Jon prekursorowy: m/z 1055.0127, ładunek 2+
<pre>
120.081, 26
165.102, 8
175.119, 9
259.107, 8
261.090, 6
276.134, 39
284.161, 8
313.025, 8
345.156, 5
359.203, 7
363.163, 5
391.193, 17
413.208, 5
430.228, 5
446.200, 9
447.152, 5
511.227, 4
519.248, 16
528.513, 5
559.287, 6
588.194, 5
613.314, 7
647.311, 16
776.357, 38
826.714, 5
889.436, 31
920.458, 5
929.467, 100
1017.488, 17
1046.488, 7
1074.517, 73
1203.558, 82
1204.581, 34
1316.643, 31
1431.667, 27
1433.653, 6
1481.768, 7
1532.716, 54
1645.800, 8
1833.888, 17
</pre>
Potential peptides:
* FQSTLTDIQ(+0.98)GQIEQQSER (0.90)
Mods: deamidation on Q9 | Calculated monoisotopic mass: 2108.0022 Da | Mass error: +4.1 ppm | Share of listed intensity explained: 71% | From protein: Beta-taxilin (TXLNB, Q8N3L3) | Protein positions: 250-267 | Protein's organism: Homo sapiens | Precursor neutral mass: 2108.011 Da | Stretches of unproven order: F1-Q2, S16-E17
Peak identities:
<pre>
120.081, 26 "imm(F)"
165.102, 8 "n/a"
175.119, 9 "y1"
259.107, 8 "b2-NH3"
261.090, 6 "n/a"
276.134, 39 "b2"
284.161, 8 "n/a"
313.025, 8 "n/a"
345.156, 5 "b3-H2O"
359.203, 7 "n/a"
363.163, 5 "b3"
391.193, 17 "y3"
413.208, 5 "n/a"
430.228, 5 "int. QSTL"
446.200, 9 "b4-H2O"
447.152, 5 "n/a"
511.227, 4 "n/a"
519.248, 16 "y4"
528.513, 5 "n/a"
559.287, 6 "b5-H2O"
588.194, 5 "n/a"
613.314, 7 "n/a"
647.311, 16 "y5"
776.357, 38 "y6"
826.714, 5 "n/a"
889.436, 31 "y7"
920.458, 5 "n/a"
929.467, 100 "n/a"
1017.488, 17 "y8"
1046.488, 7 "precursor-NH3²⁺"
1074.517, 73 "y9"
1203.558, 82 "y10"
1204.581, 34 "n/a"
1316.643, 31 "y11"
1431.667, 27 "y12"
1433.653, 6 "n/a"
1481.768, 7 "n/a"
1532.716, 54 "y13"
1645.800, 8 "y14"
1833.888, 17 "y16"
</pre>

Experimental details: The biological material was derived from Homo sapiens. The peptide ions were fragmented by HCD.